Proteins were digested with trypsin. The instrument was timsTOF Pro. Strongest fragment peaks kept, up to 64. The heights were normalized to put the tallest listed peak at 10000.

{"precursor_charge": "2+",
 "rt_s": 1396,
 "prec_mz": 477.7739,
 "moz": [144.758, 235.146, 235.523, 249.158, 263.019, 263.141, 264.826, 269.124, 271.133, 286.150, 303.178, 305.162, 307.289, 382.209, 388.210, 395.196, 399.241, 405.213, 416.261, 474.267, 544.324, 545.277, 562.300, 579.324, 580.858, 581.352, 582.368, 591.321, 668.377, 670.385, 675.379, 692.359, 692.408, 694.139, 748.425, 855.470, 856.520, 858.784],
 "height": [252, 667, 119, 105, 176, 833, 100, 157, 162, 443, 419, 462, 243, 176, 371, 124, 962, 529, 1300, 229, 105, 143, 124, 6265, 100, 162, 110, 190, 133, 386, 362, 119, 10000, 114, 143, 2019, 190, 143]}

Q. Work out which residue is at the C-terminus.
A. R (arginine).

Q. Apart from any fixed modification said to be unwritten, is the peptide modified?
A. Negative.

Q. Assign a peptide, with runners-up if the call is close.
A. VYIYLQR
Confidence in the match: 99%

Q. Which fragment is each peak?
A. 303.18 = y2, 416.26 = y3, 579.32 = y4, 692.41 = y5, 855.47 = y6, 263.14 = b2, 286.15 = y2-NH3, 562.30 = y4-NH3, 675.38 = y5-NH3, 235.15 = a2, 405.21 = YLQ internal

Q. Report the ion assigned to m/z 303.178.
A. Ion: y2. m/z: 303.178. Corresponds to the last 2 residues (QR), charge 1+.